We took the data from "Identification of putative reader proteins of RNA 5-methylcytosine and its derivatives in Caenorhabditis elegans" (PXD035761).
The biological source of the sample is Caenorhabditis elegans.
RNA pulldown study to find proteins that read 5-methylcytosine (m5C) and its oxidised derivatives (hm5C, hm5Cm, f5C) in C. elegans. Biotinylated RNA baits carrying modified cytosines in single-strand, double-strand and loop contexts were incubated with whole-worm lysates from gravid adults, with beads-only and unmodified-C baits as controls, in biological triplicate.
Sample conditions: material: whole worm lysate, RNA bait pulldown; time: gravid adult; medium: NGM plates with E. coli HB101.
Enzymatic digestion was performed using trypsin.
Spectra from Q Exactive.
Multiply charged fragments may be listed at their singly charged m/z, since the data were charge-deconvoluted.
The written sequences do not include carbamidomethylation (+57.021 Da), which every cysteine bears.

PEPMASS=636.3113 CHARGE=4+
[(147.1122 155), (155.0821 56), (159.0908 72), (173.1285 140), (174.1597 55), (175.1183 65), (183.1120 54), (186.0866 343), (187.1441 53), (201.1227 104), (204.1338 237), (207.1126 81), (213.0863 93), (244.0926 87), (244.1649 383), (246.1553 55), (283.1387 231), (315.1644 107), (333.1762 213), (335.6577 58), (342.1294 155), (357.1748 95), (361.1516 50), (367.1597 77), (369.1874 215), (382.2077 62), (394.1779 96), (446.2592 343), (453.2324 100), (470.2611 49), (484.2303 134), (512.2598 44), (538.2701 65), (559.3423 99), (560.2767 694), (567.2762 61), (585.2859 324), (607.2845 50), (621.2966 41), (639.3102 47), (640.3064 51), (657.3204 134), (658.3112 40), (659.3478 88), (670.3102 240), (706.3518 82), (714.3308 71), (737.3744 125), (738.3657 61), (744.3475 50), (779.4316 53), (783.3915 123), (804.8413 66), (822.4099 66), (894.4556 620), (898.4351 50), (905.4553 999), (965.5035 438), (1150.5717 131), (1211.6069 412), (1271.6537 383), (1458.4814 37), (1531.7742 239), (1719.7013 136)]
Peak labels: y1 175.12; y4 512.26; y5 640.31; y6 737.37; y6++ 369.19; y8 905.46; y8++ 453.23; b4 484.23; b5 670.31; b5++ 335.66; b6 783.39; int IDQ 357.17; imm W 159.09
Suggested sequence: HFAQWIDQNPDATIPAPQHAER [0.90]
Modifications: none; Calculated mass: 2541.2149 Da; Share of listed intensity explained: 23%; Bond coverage: 8 of 21; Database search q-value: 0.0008; Species: Caenorhabditis elegans; Precursor neutral mass: 2541.216 Da; Residues whose order the peaks leave open: H1-Q4, D7-I14, P15-A16, H19-E21